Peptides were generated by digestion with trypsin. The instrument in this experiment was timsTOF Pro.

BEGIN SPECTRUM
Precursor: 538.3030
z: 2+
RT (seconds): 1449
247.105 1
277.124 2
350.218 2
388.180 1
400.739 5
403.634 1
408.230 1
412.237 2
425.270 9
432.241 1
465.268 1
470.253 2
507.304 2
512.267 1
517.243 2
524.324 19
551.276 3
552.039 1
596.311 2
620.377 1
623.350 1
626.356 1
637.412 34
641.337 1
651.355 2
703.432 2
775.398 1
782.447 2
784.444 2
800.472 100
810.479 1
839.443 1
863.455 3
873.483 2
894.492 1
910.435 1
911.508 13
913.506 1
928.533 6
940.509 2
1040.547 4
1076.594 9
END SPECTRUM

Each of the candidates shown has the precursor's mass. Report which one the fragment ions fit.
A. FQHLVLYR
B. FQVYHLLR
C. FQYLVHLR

Answer: C (FQYLVHLR). b and y ions matched: 3 for A, 3 for B and 7 for C.

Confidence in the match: 0.99
Peak identities:
425.270  y3
524.324  y4
637.412  y5
800.472  y6
400.739  y6 2+
928.533  y7
651.355  b5
408.230  y3-NH3
507.304  y4-NH3
620.377  y5-NH3
911.508  y7-NH3
623.350  a5
350.218  internal-LVH